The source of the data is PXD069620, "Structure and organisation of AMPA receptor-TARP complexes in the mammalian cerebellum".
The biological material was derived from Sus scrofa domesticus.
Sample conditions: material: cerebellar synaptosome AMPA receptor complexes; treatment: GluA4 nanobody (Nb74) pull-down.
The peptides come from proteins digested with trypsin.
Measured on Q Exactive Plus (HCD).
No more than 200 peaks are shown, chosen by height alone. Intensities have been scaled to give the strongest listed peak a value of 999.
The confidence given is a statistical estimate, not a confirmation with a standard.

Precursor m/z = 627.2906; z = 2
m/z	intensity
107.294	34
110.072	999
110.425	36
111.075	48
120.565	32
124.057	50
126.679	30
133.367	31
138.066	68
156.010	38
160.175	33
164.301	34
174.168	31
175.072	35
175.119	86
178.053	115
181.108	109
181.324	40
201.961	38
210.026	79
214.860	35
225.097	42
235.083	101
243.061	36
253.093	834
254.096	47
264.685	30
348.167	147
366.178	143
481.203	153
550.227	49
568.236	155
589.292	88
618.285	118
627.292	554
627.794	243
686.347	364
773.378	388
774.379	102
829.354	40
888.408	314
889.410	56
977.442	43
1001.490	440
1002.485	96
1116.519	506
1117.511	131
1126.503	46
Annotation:
110.072: imm H
111.075: imm H 13C
175.119: y1+
225.097: a2+
235.083: b2-H2O+
253.093: b2+
254.096: b2+ 13C
348.167: b3-H2O+
366.178: b3+
481.203: b4+
550.227: b5-H2O+
568.236: b5+
589.292: y5+
618.285: parent-H2O++
627.292: parent++
627.794: parent++ 13C
686.347: y6+
773.378: y7+
774.379: y7+ 13C
888.408: y8+
889.410: y8+ 13C
1001.490: y9+
1002.485: y9+ 13C
1116.519: y10+
Candidates:
1) HDIDSPPTSER	99%
Modified residues: none
Chemical formula: C51H80N16O21
Monoisotopic mass: 1252.5684 Da
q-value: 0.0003
Protein: Ferric chelate reductase 1 like (FRRS1L, A0A4X1VBQ4)
Position in protein: 242-252
Taxon: Sus scrofa
Measured neutral mass: 1252.567 Da
Order taken from the database: P7-E10